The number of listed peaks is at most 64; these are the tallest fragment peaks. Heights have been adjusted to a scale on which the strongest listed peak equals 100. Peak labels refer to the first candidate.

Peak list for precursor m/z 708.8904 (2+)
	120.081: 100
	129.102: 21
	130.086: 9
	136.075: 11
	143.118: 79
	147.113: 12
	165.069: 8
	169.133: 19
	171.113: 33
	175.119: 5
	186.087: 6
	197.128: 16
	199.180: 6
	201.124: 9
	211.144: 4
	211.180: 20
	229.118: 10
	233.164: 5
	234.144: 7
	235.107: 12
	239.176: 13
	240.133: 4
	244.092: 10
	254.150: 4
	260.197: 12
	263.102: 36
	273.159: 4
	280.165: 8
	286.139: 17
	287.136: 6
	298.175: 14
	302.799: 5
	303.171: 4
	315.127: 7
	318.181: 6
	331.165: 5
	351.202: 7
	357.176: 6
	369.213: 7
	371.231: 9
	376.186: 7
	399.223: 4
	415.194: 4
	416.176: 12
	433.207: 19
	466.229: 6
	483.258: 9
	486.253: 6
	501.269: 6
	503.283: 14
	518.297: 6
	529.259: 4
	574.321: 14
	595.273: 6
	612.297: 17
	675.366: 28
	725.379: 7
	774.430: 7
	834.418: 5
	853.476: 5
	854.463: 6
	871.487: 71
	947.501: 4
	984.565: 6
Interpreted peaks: [(147.11, "y_1"), (260.20, "y_2"), (503.28, "y_4"), (574.32, "y_5"), (675.37, "y_6"), (774.43, "y_7"), (871.49, "y_8"), (984.57, "y_9"), (171.11, "b_2"), (318.18, "b_3"), (433.21, "b_4"), (129.10, "y_1-H2O"), (130.09, "y_1-NH3"), (371.23, "y_3-H2O"), (486.25, "y_4-NH3"), (853.48, "y_8-H2O"), (854.46, "y_8-NH3"), (415.19, "b_4-H2O"), (143.12, "a_2"), (169.13, "internal PV-CO"), (186.09, "internal AN"), (197.13, "internal PV"), (201.12, "internal VT"), (211.14, "internal LP"), (229.12, "internal DL"), (235.11, "internal FD-CO"), (244.09, "internal NE"), (263.10, "internal FD"), (280.17, "internal PVT-H2O"), (287.14, "internal TAN"), (298.18, "internal PVT"), (315.13, "internal ANE"), (357.18, "internal NEL"), (369.21, "internal PVTA"), (376.19, "internal IFD"), (416.18, "internal TANE"), (483.26, "internal PVTAN"), (612.30, "internal PVTANE"), (120.08, "imm(F)")]
Suggested sequence: GIFDLPVTANELK
P(correct): 99%
Calculated mass: 1415.7660 Da; Error: +0.2 ppm; Intensity explained: 80%; Taxon: Proteus mirabilis

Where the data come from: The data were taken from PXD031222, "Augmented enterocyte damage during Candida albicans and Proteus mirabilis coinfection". The study's record names Candida albicans and Proteus mirabilis HI4320. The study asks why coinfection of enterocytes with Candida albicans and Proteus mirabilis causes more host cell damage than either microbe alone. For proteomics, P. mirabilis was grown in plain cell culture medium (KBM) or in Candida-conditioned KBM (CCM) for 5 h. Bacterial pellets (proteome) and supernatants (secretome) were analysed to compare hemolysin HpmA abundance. The sample: strain: HI4320; medium: KBM cell culture medium; treatment: none (unconditioned medium); time: 5 h. The enzyme used for digestion was trypsin. MS/MS acquired on Q Exactive HF.